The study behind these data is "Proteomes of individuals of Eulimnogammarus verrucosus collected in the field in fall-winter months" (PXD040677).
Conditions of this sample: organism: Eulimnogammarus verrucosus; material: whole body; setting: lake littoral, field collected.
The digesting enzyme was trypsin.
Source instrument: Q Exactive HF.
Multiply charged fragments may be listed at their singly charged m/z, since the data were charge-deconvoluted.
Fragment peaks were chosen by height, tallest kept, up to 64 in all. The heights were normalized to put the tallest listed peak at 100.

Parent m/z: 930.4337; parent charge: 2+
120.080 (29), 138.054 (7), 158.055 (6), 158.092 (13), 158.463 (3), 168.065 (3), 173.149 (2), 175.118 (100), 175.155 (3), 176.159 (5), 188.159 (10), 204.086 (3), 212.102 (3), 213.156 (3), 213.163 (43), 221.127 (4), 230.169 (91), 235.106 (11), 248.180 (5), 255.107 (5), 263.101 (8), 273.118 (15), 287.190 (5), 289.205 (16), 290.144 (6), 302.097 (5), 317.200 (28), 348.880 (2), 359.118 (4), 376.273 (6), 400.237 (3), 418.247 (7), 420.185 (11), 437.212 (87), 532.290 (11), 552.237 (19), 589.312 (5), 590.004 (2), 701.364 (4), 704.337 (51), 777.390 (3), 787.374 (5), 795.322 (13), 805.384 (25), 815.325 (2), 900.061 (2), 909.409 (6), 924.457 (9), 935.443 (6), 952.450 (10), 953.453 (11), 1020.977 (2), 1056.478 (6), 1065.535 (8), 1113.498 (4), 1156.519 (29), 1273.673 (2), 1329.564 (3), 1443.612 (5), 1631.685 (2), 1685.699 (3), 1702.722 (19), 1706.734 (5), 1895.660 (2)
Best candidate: [+229.1629]-STNGDTFLGGEDFDR
Reliability: almost certain
Mods: a TMT 6/10/11-plex tag on the N-terminus; Formula: C76[13C]4H119N20[15N]O30; Share of listed intensity explained: 76%; Backbone bonds with an ion: 12 of 14; Observed mass: 1858.853 Da; Residues the ladder does not order: G9-E11
Peak assignments: 175.12 y(1)+, 290.14 y(2)+, 437.21 y(3)+, 552.24 y(4)+, 795.32 y(7)+, 1156.52 y(10)+, 317.20 b(1)+, 418.25 b(2)+, 532.29 b(3)+, 589.31 b(4)+, 704.34 b(5)+, 805.38 b(6)+, 952.45 b(7)+, 1065.54 b(8)+, 158.09 y(1)-NH3+, 273.12 y(2)-NH3+, 420.19 y(3)-NH3+, 400.24 b(2)-H2O+, 787.37 b(6)-H2O+, 289.21 a(1)+, 777.39 a(6)+, 924.46 a(7)+, 235.11 DF-CO internal, 263.10 DF internal, 302.10 GED internal, 359.12 GGED internal, 120.08 F immonium, 230.17 whole tag, 953.45 b(7)+ isotope